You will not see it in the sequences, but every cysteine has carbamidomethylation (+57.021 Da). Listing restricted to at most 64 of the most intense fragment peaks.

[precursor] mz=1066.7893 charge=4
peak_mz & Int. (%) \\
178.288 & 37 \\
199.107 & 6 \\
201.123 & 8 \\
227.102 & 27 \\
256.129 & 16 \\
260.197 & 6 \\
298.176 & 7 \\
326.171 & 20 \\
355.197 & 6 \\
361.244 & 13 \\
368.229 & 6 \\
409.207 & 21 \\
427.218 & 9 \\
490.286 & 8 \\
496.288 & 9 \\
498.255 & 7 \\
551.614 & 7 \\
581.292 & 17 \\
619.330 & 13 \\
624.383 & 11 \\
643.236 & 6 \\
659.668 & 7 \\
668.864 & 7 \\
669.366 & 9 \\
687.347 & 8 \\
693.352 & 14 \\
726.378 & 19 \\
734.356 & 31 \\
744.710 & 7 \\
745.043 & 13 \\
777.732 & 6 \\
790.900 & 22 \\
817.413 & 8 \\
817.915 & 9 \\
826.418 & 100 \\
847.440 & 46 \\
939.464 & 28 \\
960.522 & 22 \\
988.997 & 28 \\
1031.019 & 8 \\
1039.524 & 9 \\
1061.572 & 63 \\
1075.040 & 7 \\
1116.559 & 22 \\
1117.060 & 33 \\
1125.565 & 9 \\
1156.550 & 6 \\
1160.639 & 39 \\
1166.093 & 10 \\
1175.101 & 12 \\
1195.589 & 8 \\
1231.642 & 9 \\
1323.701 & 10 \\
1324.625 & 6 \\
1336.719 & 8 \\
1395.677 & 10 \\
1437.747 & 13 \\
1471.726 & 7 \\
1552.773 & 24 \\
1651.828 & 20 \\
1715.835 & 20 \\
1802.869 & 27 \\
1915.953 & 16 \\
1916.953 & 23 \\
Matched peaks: 260.197 is y2 +LK, 361.244 is y3 +T, 490.286 is y4 +E, 619.330 is y5 +E, 734.356 is y6 +D, 847.440 is y7 +L, 960.522 is y8 +I, 1061.572 is y9 +T, 1160.639 is y10 +V, 1323.701 is y11 +Y, 1437.747 is y12 +N, 1552.773 is y13 +D, 1715.835 is y14 +Y, 1802.869 is y15 +S, 1915.953 is y16 +I, 496.288 is b6, 624.383 is b7 +K, 1336.719 is b14, 668.864 is b14(2+), 726.378 is b15(2+) +D, 790.900 is b16(2+) +E, 1651.828 is b17 +A, 826.418 is b17(2+), 939.464 is b19(2+) +PE, 988.997 is b20(2+) +V, 659.668 is b20(3+), 1039.524 is b21(2+) +T, 693.352 is b21(3+), 1075.040 is b22(2+) +A, 1125.565 is b23(2+) +T, 1175.101 is b24(2+) +V, 1231.642 is b25(2+) +I, 817.413 is b17-H2O(2+), 1031.019 is b21-NH3(2+), 1116.559 is b23-H2O(2+), 1117.060 is b23-NH3(2+), 1166.093 is b24-H2O(2+), 199.107 is PE-CO internal, 201.123 is VT internal, 227.102 is PE internal, 326.171 is PEV internal, 368.229 is AKPA internal, 427.218 is PEVT internal, 498.255 is PEVTA internal, 669.366 is b14(2+) isotope, 817.915 is b17-H2O(2+) isotope, 1916.953 is y16 isotope
Putative peptide: GAKPAAKPQETSVADEAPEVTATVISYDNYVTILDEETLK (confidence 0.99)
PTMs: none; Molecular formula: C187H299N45O68; Theoretical neutral mass: 4263.1322 Da; Error: -1.0 ppm; Intensity explained: 82%; Bond coverage: 26 of 39; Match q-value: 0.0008; Protein: DNA polymerase I (polA, P00582); Organism: Escherichia coli; Stretches of unproven order: G1-A6, P8-A14, P18-E19, L39-K40

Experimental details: The sample comes from Escherichia coli. Proteins were subjected to digestion with trypsin. The peptides were measured on Orbitrap Fusion Lumos.